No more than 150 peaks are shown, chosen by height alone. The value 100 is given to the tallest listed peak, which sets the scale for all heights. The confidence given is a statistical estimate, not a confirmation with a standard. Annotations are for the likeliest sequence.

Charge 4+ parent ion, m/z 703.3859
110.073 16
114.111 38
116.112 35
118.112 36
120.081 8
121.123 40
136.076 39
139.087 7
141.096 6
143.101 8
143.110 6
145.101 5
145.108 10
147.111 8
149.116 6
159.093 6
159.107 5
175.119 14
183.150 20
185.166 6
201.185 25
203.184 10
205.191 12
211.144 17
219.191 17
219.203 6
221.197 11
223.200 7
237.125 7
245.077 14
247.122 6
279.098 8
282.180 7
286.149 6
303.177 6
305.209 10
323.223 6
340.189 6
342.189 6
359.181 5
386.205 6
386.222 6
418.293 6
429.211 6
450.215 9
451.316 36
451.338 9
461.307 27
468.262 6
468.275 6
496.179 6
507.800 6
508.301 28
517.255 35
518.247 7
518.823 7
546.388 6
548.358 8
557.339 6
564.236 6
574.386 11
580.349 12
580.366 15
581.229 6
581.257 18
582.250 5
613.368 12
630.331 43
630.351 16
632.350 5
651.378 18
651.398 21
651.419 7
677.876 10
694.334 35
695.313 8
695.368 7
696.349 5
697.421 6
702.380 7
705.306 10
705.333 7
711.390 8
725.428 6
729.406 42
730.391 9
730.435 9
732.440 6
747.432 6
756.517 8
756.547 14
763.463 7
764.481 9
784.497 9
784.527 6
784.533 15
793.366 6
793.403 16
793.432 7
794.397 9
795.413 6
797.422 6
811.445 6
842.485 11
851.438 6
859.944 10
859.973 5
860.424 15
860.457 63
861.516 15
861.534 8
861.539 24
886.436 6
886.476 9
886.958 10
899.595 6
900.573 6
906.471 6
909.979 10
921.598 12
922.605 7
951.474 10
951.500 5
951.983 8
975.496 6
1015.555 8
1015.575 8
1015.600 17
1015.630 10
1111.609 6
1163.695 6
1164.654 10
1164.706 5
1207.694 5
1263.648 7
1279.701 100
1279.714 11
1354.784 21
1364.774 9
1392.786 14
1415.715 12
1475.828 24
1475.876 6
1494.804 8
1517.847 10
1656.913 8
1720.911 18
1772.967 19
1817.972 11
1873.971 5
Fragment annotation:
ion	m/z
y1	451.32
y2	580.37
y3	651.40
y4	764.48
y5	861.53
y11 2+	793.40
b1	468.28
b2	900.57
b3	1015.60
b3 2+	508.30
b5 2+	613.37
b6	1354.78
b7	1517.85
b9 2+	860.46
b10 2+	909.98
b11 2+	975.50
b9-H2O 2+	851.44
internal PLA	282.18
internal PLE	340.19
internal PLEYSD	705.31
Y immonium	136.08
reporter	114.11
reporter	116.11
reporter	118.11
reporter	121.12
Suggested sequence: (+304.21)-YK(+304.21)DPLEYSDVMPLAEK(+304.21)
Chance of being right: 0.99
Modifications: an iTRAQ 8-plex tag on the N-terminus, an iTRAQ 8-plex tag on K2 and an iTRAQ 8-plex tag on K16
Precursor mass error: -6.9 ppm
Matched intensity: 27%
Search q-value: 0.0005
Source protein: VWFA domain-containing protein (ITGAD, A0ABI7YHW9)
Location: 262-277

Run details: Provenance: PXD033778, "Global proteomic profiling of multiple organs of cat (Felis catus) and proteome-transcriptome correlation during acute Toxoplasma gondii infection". The specimen is from Felis catus. Experimental condition: time: 7 days post-infection. Protease for the digest: trypsin. Mass spectrometer used: TripleTOF 5600.